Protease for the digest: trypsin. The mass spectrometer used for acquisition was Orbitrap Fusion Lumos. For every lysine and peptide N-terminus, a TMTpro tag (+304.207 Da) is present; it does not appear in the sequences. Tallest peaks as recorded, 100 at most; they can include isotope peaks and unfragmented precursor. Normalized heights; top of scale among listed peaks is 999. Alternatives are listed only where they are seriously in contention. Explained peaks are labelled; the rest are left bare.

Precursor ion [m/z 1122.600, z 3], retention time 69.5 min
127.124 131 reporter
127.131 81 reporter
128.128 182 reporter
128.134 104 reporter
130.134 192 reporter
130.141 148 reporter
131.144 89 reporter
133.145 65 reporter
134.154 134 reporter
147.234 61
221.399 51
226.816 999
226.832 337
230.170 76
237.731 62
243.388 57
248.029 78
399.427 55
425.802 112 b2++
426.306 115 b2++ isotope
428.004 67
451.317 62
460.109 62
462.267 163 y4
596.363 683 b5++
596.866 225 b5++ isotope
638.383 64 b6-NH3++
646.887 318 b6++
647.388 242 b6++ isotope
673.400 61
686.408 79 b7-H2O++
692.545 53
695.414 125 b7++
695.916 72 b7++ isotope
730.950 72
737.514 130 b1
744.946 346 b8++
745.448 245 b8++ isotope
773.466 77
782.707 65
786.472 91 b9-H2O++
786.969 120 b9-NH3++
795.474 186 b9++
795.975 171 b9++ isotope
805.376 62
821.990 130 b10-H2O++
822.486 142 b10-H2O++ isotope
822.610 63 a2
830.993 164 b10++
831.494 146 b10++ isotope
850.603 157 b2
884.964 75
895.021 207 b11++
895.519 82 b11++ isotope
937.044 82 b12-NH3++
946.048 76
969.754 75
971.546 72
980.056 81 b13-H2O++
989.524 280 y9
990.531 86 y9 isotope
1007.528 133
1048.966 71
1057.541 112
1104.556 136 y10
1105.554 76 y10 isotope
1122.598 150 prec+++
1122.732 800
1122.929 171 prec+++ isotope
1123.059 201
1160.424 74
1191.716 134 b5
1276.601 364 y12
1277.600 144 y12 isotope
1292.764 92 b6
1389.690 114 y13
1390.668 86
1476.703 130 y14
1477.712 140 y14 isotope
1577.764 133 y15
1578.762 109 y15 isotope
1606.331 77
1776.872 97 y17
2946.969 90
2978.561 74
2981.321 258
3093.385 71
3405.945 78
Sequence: KLPEDTPVTAQTSIGDN[+0.9840]GEIVESTVR 0.99
PTMs: deamidation on N17
Theoretical neutral mass: 3364.7859 Da
Explained intensity: 63%
Backbone bonds with an ion: 15 of 25